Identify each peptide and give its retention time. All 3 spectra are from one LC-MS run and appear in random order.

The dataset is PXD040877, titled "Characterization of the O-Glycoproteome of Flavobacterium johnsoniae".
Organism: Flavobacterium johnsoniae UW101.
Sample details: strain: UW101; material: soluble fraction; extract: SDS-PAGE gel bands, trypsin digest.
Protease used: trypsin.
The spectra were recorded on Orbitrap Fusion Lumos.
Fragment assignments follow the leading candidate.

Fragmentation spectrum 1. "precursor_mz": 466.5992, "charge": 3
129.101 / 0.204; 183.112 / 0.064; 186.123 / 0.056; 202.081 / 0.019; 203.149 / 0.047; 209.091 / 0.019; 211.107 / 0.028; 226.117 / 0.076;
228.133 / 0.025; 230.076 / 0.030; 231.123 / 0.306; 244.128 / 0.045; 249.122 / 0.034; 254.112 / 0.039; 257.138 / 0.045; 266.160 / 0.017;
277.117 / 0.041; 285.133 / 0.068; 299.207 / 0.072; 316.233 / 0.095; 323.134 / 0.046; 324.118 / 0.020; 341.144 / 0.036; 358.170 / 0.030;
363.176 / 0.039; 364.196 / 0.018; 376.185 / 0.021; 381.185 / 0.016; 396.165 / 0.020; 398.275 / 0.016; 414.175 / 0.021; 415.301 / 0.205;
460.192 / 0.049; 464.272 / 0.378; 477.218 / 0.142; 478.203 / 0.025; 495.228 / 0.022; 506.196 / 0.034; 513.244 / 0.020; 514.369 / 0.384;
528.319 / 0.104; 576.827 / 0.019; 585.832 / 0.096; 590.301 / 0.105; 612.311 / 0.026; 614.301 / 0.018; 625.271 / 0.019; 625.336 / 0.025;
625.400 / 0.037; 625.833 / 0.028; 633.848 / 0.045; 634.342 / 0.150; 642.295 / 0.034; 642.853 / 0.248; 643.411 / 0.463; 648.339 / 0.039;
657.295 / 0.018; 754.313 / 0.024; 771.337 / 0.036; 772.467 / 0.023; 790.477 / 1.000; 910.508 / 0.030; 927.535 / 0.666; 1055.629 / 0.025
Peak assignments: 186.123 y1-NH3, 202.081 ND-CO internal, 203.149 y1, 211.107 b2-NH3, 228.133 b2, 230.076 ND internal, 244.128 DK internal, 249.122 FE-CO internal, 257.138 HF-CO internal, 266.160 KH internal, 277.117 FE internal, 285.133 HF internal, 299.207 y2-NH3, 316.233 y2, 358.170 NDK internal, 376.185 FEV internal, 381.185 DKH internal, 396.165 HFE-H2O internal, 398.275 y3-NH3, 414.175 HFE internal, 415.301 y3, 464.272 y7^2, 495.228 NDKH internal, 513.244 HFEV internal, 514.369 y4, 528.319 y8^2, 576.827 y9-H2O^2, 585.832 y9^2, 590.301 b5-H2O, 625.400 y5-H2O, 633.848 y10-H2O^2, 634.342 y10-NH3^2, 642.853 y10^2, 643.411 y5, 772.467 y6-H2O, 790.477 y6, 910.508 y7-NH3, 927.535 y7, 1055.629 y8
Rank 1: INDKHFEVVIR(+28.03) [very likely, 90%]
RT (min): 28.3

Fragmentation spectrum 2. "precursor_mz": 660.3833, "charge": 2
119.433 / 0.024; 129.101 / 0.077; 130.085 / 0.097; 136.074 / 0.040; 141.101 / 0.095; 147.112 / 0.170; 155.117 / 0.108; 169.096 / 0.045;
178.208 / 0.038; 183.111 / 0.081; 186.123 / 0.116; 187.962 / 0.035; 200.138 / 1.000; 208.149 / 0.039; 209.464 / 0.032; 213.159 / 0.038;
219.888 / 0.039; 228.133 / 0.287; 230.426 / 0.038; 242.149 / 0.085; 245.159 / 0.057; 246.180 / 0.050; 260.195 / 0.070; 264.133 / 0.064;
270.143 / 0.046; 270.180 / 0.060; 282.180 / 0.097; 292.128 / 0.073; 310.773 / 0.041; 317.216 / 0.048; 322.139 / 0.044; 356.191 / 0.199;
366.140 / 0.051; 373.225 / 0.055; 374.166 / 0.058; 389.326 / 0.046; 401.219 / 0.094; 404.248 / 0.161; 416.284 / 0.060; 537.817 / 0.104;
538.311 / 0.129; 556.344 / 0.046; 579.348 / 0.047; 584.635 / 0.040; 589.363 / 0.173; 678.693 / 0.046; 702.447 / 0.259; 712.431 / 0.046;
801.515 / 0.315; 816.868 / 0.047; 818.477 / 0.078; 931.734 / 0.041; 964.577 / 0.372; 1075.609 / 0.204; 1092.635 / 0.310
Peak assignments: 129.101 y1-H2O, 130.085 y1-NH3, 136.074 imm. Y, 147.112 y1, 200.138 a2, 213.159 VL internal, 228.133 b2, 242.149 IQ internal, 246.180 y2, 264.133 QY-CO internal, 292.128 QY internal, 317.216 y3, 356.191 b3, 404.248 y4, 537.817 y9-H2O^2, 538.311 y9-NH3^2, 589.363 y5, 702.447 y6, 801.515 y7, 964.577 y8, 1075.609 y9-NH3, 1092.635 y9
Rank 1: NIQYVLK(+57.02)SAVK [very likely, 90%]
RT (min): 27.5

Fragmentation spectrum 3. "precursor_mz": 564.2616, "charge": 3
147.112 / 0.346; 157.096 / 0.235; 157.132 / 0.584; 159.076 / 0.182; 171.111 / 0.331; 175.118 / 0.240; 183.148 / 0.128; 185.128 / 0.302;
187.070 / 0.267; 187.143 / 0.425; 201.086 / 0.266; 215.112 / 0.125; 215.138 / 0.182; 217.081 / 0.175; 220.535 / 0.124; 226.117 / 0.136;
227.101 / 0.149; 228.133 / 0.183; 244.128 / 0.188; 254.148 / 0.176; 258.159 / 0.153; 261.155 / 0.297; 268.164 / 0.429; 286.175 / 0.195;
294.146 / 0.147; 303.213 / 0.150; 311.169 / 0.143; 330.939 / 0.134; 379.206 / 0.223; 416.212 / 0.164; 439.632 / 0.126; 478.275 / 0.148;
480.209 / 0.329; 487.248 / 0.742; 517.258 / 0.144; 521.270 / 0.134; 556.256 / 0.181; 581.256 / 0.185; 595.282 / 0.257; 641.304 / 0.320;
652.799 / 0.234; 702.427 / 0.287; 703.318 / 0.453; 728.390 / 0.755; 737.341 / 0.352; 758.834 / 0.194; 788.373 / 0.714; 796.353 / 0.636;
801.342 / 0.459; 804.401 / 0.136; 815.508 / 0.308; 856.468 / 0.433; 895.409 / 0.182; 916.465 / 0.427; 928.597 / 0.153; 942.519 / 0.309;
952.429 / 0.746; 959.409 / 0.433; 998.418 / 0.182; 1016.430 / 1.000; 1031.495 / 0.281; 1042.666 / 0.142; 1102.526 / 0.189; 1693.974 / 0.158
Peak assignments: 157.096 b2, 175.118 y1, 215.112 y2-NH3, 379.206 y3, 478.275 y4, 595.282 y10^2, 641.304 y5, 652.799 y11^2, 703.318 y12^2, 758.834 b14^2, 788.373 y6, 796.353 y14^2, 916.465 y7, 1031.495 y8, 1102.526 y9
Rank 1: VGETDSADKFM(+31.99)VFGR [very likely, 90%]
RT (min): 31.1